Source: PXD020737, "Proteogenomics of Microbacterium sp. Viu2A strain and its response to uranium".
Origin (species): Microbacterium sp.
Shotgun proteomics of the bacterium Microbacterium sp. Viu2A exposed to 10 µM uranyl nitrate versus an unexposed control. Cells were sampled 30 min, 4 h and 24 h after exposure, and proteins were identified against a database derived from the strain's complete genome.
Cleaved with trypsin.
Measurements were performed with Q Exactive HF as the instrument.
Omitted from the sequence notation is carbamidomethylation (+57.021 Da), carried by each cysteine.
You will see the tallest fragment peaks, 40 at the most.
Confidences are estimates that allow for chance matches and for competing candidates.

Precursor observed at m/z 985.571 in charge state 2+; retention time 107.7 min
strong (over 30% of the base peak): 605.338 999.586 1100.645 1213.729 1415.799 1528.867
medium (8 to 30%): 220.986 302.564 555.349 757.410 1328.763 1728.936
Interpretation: KLAELSDITPALLPGYLR (highly likely, 90%)
Chemical formula: C91H152N22O26 | Calculated monoisotopic mass: 1969.1248 Da | Intensity explained: 93% | Backbone bonds with an ion: 8 of 17
Annotation:
y(5): 605.338
y(9): 999.586
y(10): 1100.645
y(11): 1213.729
y(12): 1328.763
y(13): 1415.799
y(14): 1528.867
y(16): 1728.936
b(5): 555.349
b(7): 757.410